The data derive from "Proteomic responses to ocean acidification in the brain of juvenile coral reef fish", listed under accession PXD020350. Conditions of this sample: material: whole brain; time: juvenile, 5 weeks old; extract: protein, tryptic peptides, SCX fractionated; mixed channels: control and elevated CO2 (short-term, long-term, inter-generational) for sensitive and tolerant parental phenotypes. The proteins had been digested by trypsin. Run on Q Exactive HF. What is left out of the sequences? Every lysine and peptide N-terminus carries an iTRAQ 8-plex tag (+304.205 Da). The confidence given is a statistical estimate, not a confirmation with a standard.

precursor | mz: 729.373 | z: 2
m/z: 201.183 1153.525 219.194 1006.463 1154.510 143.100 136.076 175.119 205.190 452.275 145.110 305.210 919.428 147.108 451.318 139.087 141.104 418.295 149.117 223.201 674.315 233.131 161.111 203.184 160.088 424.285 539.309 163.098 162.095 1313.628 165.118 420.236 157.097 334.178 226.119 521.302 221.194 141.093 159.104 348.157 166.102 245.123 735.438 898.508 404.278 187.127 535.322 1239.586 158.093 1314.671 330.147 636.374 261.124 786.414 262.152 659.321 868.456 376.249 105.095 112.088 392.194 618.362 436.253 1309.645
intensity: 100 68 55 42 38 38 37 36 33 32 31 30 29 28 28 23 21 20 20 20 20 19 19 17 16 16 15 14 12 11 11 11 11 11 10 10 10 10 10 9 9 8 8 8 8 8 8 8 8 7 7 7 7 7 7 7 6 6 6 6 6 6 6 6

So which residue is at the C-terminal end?
Arginine, i.e. R.

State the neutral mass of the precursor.
1456.731 Da [(m/z − 1.00728) × 2].

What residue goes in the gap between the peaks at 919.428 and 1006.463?
A residue mass of 87.032, that of serine (S), matches the observed gap of 87.035.

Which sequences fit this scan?
FSPYSYFSR
Estimated confidence: 0.99

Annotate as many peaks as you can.
112.09: R-NH3 immonium
136.08: Y immonium
158.09: y1-NH3
175.12: y1
245.12: y2-NH3
262.15: y2
305.21: cleaved tag
330.15: int(SPY-H2O)
348.16: int(SPY)
392.19: y3-NH3
424.29: a1
452.28: b1
521.30: b2-H2O
539.31: b2
618.36: b3-H2O
636.37: b3
659.32: y5
868.46: b5-H2O
919.43: y7
1006.46: y8

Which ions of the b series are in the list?
b1, b2 and b3.

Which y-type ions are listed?
y1, y2, y5, y7 and y8.

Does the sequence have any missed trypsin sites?
No, none.